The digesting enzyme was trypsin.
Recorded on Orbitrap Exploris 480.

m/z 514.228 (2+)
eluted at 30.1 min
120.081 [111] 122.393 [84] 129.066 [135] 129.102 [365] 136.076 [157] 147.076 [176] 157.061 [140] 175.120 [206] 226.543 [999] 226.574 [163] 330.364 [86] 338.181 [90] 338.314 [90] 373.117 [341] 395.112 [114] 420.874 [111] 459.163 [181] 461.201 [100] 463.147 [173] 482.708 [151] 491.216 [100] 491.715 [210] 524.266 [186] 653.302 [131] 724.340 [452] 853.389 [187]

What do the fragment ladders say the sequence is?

Taking the precursor at m/z 514.228 with its charge of 2+, we get a neutral mass of 1026.441 Da.

y-ion ladder, read starting at the C-terminus, from H2O plus a proton (19.018):
y1 175.120: +156.102 = R
y2 338.181: +163.061 = Y
y3 524.266: +186.085 = W
y4 653.302: +129.036 = E
y5 724.340: +71.038 = A
y6 853.389: +129.049 = E
From: last y ion; to: whole peptide (MH+); difference: 174.06 = tentatively S + S

Together the steps give <gap 174.06>EAEWYR, with each open stretch written as its mass.

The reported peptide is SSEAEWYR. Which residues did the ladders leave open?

174.06 = SS (calculated 174.064)
Its calculated mass is 1026.441 Da, and the precursor gives 1026.441.

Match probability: 99%
Marked peaks: 724.340 is y5+ | 175.120 is y1+ | 853.389 is y6+ | 524.266 is y3+ | 147.076 is a2+ | 136.076 is Imm-Y | 157.061 is b2-H2O+ | 653.302 is y4+ | 338.181 is y2+